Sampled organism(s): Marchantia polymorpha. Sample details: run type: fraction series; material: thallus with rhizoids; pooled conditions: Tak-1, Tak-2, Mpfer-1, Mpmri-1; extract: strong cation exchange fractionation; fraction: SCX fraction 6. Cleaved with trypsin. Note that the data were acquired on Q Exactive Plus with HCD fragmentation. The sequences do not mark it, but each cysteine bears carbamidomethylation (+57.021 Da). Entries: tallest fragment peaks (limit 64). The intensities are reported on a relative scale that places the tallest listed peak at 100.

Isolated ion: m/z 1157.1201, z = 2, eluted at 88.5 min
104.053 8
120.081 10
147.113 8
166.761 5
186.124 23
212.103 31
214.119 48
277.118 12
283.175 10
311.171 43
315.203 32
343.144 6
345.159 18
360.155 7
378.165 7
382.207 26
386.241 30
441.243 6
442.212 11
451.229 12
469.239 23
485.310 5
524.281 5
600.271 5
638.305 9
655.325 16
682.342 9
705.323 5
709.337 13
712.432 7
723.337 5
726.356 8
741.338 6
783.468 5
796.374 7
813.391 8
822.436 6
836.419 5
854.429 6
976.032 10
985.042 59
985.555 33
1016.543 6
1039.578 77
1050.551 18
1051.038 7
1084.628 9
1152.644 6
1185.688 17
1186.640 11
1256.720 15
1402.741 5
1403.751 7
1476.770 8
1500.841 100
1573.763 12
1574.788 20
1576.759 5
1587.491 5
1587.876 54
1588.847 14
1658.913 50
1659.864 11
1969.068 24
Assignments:
y1	147.113
y3	315.203
y4	386.241
y5	485.310
y7	712.432
y8	783.468
y10	985.555
y11	1084.628
y12	1185.688
y13	1256.720
y15	1500.841
y16	1587.876
y17	1658.913
y20	1969.068
y20^2	985.042
y21^2	1050.551
b2	214.119
b3	345.159
b4	442.212
b6	655.325
b7	726.356
b8	813.391
y20-H2O^2	976.032
b6-NH3	638.305
b7-NH3	709.337
b8-NH3	796.374
a2	186.124
int(PN)	212.103
int(PNV)	311.171
int(MPN)	343.144
int(PNVA)	382.207
int(PNVAS)	469.239
immonium M	104.053
immonium F	120.081
First choice: NVMPNVASPFATVTTANLVAPAK 0.99
Elemental formula: C103H169N27O31S
Precursor mass error: +2.5 ppm
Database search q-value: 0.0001
Observed mass: 2312.226 Da
Residues whose order the peaks leave open: N1-V2, N5-V6, P9-F10, N17-L18, P21-A22